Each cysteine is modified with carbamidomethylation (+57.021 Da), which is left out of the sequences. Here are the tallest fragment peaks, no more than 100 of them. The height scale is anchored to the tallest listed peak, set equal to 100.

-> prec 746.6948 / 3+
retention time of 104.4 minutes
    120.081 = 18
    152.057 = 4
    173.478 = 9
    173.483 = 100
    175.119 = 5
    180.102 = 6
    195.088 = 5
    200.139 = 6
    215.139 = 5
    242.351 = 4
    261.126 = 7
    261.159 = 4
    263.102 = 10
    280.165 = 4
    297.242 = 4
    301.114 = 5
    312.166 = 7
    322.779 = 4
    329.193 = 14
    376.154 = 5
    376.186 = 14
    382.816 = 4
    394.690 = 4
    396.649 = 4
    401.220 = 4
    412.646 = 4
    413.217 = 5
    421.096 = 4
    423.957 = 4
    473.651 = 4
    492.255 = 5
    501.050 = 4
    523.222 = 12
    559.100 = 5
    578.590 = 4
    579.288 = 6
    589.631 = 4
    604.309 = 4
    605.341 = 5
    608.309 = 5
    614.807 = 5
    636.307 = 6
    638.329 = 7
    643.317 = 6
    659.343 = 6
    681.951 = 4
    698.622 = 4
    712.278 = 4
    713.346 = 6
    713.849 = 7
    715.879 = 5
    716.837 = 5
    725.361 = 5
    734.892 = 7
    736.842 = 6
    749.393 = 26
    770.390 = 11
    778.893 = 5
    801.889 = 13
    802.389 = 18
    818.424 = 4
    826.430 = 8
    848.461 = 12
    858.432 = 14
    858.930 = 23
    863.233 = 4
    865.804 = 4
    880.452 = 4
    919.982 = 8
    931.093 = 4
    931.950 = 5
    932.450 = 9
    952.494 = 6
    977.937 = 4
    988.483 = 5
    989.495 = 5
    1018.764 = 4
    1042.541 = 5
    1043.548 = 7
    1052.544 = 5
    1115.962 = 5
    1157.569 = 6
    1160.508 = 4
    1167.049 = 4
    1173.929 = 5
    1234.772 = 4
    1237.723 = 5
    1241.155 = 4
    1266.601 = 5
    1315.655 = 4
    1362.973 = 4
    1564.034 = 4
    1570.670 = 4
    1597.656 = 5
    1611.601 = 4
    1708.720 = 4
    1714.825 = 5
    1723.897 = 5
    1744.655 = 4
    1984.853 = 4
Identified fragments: 175.12 y1, 329.19 y3, 492.26 y4, 605.34 y5, 848.46 y8, 1042.54 y10, 1157.57 y11, 579.29 y11^2, 614.81 y12^2, 643.32 y13^2, 716.84 y14^2, 801.89 y16^2, 858.43 y17^2, 931.95 y18^2, 988.48 y19^2, 263.10 b2, 376.19 b3, 523.22 b4, 636.31 b5, 749.39 b6, 312.17 y3-NH3, 826.43 y17-CH4SO^2, 608.31 a5, 725.36 prec-CH4SO^3, 301.11 int GADG, 376.15 int DLM(ox), 120.08 imm F, 802.39 y16^2 iso1, 858.93 y17^2 iso1, 932.45 y18^2 iso1
Best candidate: FDLM(ox)LLGM(ox)GADGHVGSLYPGR (99%)
Modified residues: oxidation on M4 and oxidation on M8
Molecular formula: C98H152N26O30S2
Mass error: +0.7 ppm
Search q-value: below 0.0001
Source protein: Glucosamine/galactosamine-6-phosphate isomerase domain-containing protein (CHLRE_08g370650v5, A0A2K3DH97)
Position in protein: 215-235
Stretches of unproven order: F1-D2, G12-H13, V14-S16, P19-G20

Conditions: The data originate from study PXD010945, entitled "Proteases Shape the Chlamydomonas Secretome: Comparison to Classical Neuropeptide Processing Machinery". The sample originates from Chlamydomonas reinhardtii. Protein cleavage by trypsin. Fragment spectra were generated by HCD and measured on Orbitrap Fusion.